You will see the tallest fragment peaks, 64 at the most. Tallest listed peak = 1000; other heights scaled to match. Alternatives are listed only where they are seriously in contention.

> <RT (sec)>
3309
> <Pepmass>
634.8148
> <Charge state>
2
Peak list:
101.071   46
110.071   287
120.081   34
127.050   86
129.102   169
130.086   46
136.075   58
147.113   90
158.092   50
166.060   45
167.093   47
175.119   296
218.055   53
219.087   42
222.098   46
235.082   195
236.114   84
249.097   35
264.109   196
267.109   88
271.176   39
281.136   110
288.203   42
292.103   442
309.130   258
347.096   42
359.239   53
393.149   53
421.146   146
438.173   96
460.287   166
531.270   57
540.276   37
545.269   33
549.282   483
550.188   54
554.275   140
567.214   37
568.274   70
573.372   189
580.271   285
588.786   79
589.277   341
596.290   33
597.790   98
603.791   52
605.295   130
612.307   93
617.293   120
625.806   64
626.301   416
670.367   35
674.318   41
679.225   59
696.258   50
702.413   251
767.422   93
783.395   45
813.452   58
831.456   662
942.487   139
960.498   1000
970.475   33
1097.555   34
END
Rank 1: (+57.02)-NHEEEITALR
Estimated probability: 85%
Modifications: carbamidomethylation on the N-terminus
Formula: C52H85N17O20
Monoisotopic mass: 1267.6157 Da
Mass error: -0.5 ppm
From protein: Keratin, type I cytoskeletal 19 (Krt19, P19001)
Taxon: Mus musculus
Measured neutral mass: 1267.615 Da
Marked peaks: 175.119: y1+, 288.203: y2+, 359.239: y3+, 460.287: y4+, 573.372: y5+, 702.413: y6+, 831.456: y7+, 960.498: y8+, 1097.555: y9+, 549.282: y9++, 309.130: b2+, 438.173: b3+, 567.214: b4+, 696.258: b5+, 158.092: y1-NH3+, 271.176: y2-NH3+, 813.452: y7-H2O+, 942.487: y8-H2O+, 540.276: y9-H2O++, 292.103: b2-NH3+, 421.146: b3-NH3+, 550.188: b4-NH3+, 679.225: b5-NH3+, 281.136: a2+, 625.806: prec-H2O++, 626.301: prec-NH3++, 249.097: int. HE-H2O, 267.109: int. HE, 110.071: immonium H

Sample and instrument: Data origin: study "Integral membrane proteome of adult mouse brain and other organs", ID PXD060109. The sample under study is from Mus musculus. Membrane preparations extracted with 100 mM Na2CO3 pH 11, pellets solubilized in ComplexioLyte91, short SDS-PAGE, in-gel tryptic digestion; nanoLC C18 reversed-phase, LTQ Orbitrap XL (also Q Exactive HF-X), label-free quantification. Recorded for this sample: genotype: wild type; material: bladder; extract: integral membrane fraction (carbonate-extracted); time: adult. Enzymatic digestion was performed using trypsin.